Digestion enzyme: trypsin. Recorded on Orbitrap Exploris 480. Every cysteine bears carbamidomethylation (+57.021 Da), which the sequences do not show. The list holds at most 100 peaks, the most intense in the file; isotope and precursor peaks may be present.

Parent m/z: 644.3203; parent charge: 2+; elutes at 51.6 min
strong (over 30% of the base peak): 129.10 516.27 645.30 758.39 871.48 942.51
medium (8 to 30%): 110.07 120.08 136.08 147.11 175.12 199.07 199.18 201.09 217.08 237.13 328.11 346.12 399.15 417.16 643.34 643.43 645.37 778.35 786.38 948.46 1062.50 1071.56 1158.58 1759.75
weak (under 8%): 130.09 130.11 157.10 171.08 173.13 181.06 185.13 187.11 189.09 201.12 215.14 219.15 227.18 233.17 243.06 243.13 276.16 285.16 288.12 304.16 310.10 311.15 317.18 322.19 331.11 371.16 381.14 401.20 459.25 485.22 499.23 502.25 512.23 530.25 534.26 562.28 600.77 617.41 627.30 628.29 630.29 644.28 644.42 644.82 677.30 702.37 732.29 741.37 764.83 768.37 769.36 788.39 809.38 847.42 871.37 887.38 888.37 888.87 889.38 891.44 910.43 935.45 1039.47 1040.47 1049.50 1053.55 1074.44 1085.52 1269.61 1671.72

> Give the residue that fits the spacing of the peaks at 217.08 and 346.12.
A gap of 129.04 fits glutamate (E), residue mass 129.04.

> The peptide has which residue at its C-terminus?
Arginine, symbol R.

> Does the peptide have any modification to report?
Modifications to report: none.

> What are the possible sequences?
1. ESEALLEGHFR (prob. 0.99)

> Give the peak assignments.
758.39 -> y6; 871.48 -> y7; 516.27 -> y4; 942.51 -> y8; 328.11 -> b3-H2O; 399.15 -> b4-H2O; 1071.56 -> y9; 175.12 -> y1; 120.08 -> immonium F; 110.07 -> immonium H; 201.09 -> int EA; 199.07 -> b2-H2O; 199.18 -> int LL-CO; 346.12 -> b3; 217.08 -> b2; 417.16 -> b4; 512.23 -> b5-H2O; 322.19 -> y2; 189.09 -> a2; 288.12 -> int SEA; 459.25 -> y3; 627.30 -> y5-H2O; 1053.55 -> y9-H2O; 227.18 -> int LL; 215.14 -> int LE-CO; 628.29 -> y5-NH3; 243.13 -> int LE; 401.20 -> int SEAL; 502.25 -> a5; 185.13 -> int AL; 530.25 -> b5; 741.37 -> y6-NH3